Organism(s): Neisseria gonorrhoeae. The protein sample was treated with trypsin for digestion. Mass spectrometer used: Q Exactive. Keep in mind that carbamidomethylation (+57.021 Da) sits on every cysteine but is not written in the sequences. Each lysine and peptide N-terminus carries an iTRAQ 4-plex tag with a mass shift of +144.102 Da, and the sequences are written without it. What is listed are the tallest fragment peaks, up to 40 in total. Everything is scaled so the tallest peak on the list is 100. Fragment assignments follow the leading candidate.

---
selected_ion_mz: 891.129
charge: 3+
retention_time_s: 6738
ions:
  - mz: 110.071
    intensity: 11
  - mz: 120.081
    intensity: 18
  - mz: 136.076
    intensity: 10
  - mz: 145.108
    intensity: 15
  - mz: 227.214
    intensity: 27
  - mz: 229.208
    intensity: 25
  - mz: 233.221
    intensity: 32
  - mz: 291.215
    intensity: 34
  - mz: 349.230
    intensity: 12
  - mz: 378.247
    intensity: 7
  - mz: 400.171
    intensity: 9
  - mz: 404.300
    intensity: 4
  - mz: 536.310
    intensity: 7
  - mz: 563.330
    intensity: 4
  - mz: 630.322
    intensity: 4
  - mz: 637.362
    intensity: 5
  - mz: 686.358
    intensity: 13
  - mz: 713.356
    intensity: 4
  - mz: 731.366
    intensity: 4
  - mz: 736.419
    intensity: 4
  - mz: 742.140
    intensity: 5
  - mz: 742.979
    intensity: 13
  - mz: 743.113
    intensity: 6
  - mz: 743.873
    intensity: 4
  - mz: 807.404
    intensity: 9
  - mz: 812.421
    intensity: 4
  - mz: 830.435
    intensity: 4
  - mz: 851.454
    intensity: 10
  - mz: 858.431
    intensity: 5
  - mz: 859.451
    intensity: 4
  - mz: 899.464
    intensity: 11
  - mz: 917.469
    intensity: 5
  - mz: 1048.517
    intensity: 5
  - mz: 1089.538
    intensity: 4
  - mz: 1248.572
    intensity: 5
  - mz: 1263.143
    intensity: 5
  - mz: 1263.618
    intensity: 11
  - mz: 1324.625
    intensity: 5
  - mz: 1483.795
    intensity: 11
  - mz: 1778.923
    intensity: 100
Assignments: 291.215 = y1 | 378.247 = y2 | 536.310 = y4 | 637.362 = y5 | 736.419 = y6 | 851.454 = y7 | 630.322 = b5 | 731.366 = b6 | 830.435 = b7 | 917.469 = b8 | 1048.517 = b9 | 1324.625 = b11 | 713.356 = b6-H2O | 812.421 = b7-H2O | 899.464 = b8-H2O | 120.081 = immonium F | 145.108 = tag ion
Candidates:
- AGDEITVSMFEVGQLVDVTGTSK (almost certain, 99%)
Mods: only the fixed ones; Formula: C110[13C]6H191N27[15N]2O40S; Calculated monoisotopic mass: 2670.3666 Da; Bond coverage: 12 of 22; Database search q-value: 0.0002; Order taken from the database: A1-I5, F10-E11, V12-V16, G20-T21